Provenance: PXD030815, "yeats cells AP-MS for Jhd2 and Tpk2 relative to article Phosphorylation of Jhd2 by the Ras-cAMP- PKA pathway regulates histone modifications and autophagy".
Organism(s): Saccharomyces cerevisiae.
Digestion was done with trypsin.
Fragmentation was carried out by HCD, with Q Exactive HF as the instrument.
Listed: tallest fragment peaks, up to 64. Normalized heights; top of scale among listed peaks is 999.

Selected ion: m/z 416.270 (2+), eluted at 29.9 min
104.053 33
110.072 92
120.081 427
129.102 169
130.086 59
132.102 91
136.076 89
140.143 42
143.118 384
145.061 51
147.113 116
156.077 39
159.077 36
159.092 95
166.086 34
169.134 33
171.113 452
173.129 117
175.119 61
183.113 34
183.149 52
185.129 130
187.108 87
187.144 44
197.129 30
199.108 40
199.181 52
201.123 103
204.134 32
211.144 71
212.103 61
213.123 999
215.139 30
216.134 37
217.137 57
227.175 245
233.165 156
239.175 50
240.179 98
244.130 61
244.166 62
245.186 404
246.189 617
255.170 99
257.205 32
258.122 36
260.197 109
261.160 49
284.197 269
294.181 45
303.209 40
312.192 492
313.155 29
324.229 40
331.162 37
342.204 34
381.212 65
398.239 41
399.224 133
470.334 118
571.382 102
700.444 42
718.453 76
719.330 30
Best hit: IFTPLLK (fairly confident, 95%)
Molecular formula: C42H70N8O9
Backbone bonds with an ion: 5 of 6
Precursor neutral mass: 830.525 Da
Ion assignments: 120.08: imm F | 129.10: y1-H2O | 130.09: y1-NH3 | 147.11: y1 | 233.17: a2 | 260.20: y2 | 261.16: b2 | 470.33: y4 | 571.38: y5 | 700.44: y6-H2O | 718.45: y6